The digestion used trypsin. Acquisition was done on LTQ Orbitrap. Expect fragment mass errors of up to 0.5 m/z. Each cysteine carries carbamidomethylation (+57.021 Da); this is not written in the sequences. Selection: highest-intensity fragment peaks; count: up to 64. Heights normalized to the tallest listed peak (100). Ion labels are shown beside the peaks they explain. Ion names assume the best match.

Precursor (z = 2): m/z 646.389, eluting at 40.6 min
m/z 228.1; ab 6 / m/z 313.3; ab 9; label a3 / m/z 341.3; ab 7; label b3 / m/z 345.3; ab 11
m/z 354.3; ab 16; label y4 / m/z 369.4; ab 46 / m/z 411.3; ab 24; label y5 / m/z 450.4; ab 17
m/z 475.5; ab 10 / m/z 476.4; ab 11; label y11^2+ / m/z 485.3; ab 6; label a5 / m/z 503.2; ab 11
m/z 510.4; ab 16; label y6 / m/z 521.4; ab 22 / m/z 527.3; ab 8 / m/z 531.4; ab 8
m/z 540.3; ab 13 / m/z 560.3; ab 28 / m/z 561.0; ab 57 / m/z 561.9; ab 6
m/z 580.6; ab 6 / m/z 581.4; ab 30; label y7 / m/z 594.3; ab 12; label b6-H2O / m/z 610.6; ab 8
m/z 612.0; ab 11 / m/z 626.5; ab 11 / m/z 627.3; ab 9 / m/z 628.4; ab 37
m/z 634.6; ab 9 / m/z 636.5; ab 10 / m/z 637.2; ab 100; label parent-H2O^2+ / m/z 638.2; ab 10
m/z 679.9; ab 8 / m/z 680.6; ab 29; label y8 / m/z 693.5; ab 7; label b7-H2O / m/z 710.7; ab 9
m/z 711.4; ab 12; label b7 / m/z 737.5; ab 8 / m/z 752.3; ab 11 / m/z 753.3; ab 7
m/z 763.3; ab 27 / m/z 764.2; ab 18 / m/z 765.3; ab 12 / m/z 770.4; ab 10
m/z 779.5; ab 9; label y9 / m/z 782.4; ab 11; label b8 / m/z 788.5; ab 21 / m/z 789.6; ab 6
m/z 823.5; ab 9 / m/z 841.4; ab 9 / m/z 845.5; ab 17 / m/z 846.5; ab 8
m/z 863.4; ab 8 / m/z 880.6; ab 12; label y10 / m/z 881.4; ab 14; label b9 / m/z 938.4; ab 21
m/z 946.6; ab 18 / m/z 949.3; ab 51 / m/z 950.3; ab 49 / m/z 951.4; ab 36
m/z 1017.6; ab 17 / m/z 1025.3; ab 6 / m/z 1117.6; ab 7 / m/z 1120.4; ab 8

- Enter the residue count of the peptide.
  A total of 14 residues.

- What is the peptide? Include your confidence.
  VLQATVVAVGSGGK[Label:13C(6)] [firm]